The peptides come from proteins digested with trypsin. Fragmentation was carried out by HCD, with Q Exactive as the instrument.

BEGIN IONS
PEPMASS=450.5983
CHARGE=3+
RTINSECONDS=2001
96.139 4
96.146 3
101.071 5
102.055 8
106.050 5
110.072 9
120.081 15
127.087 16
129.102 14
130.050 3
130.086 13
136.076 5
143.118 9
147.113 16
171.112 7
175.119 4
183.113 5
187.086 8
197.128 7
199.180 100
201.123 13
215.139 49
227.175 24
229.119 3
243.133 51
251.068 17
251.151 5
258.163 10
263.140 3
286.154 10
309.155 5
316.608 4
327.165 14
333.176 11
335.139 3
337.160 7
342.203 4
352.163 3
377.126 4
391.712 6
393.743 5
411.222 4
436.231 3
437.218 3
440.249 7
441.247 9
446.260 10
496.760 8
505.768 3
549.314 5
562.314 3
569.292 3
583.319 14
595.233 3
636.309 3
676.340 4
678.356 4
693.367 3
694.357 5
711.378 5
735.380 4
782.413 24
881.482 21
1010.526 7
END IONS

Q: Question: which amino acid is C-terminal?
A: Lysine, written K.

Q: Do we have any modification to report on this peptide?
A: No modifications to list.

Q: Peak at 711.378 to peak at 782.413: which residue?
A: The two peaks differ by 71.035; this matches alanine (A), residue mass 71.037.

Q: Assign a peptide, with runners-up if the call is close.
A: LILEVAQHLGEK
Confidence: 0.99
Competing matches: none

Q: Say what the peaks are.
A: 147.11 [y1], 333.18 [y3], 446.26 [y4], 583.32 [y5], 711.38 [y6], 782.41 [y7], 391.71 [y7(2+)], 881.48 [y8], 441.25 [y8(2+)], 1010.53 [y9], 505.77 [y9(2+)], 562.31 [y10(2+)], 227.18 [b2], 129.10 [y1-H2O], 130.09 [y1-NH3], 693.37 [y6-H2O], 694.36 [y6-NH3], 496.76 [y9-H2O(2+)], 199.18 [a2], 143.12 [internal VA-CO], 171.11 [internal VA], 201.12 [internal EV-CO], 215.14 [internal LE-CO], 229.12 [internal EV], 243.13 [internal LE], 251.15 [internal HL], 337.16 [internal AQH], 342.20 [internal LEV], 436.23 [internal VAQH], 101.07 [imm. Q], 102.06 [imm. E], 110.07 [imm. H]